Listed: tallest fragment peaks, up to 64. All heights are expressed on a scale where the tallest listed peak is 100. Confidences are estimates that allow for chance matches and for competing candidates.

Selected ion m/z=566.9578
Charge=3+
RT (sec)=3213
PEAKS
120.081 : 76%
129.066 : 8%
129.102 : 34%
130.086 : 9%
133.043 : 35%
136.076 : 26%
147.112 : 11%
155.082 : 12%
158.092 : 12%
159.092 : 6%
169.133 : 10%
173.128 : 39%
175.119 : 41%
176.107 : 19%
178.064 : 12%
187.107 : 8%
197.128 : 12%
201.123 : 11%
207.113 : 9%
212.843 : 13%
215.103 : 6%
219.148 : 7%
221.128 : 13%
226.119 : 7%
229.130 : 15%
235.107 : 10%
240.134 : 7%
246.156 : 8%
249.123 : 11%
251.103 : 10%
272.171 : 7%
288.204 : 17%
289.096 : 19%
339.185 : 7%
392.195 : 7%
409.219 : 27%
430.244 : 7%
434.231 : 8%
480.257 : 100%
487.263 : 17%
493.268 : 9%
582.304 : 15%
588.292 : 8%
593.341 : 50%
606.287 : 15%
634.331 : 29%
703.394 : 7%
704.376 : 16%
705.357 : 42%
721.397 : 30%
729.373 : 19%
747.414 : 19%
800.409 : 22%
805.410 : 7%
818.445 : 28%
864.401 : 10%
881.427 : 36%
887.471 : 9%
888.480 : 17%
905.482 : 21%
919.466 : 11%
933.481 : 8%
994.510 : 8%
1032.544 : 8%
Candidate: FTNKDVIC[Carbamidomethyl]QIAYAR
Confidence: 99%
Chemical formula: C75H119N21O22S
Monoisotopic mass: 1697.8559 Da
Cleavages seen: 10 of 13
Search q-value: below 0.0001
Precursor neutral mass: 1697.852 Da
Order not shown by the fragments: F1-T2, N3-D5
Fragment ions: 120.08 is immonium F, 133.04 is immonium C(cam), 136.08 is immonium Y, 158.09 is y(1)-NH3+, 175.12 is y(1)+, 187.11 is int DV-CO, 207.11 is int AY-CO, 215.10 is int DV, 221.13 is a(2)+, 229.13 is y(2)-NH3+, 235.11 is int AY, 246.16 is y(2)+, 249.12 is b(2)+, 289.10 is int C[Carbamidomethyl]Q, 392.20 is y(3)-NH3+, 409.22 is y(3)+, 480.26 is y(4)+, 593.34 is y(5)+, 606.29 is b(5)+, 704.38 is y(6)-NH3+, 705.36 is b(6)+, 721.40 is y(6)+, 818.45 is b(7)+, 864.40 is y(7)-NH3+, 881.43 is y(7)+, 994.51 is y(8)+

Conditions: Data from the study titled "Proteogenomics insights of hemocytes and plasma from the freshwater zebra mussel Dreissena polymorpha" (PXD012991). Sample from Dreissena polymorpha. Digestion: trypsin. The measurements were made on Q Exactive.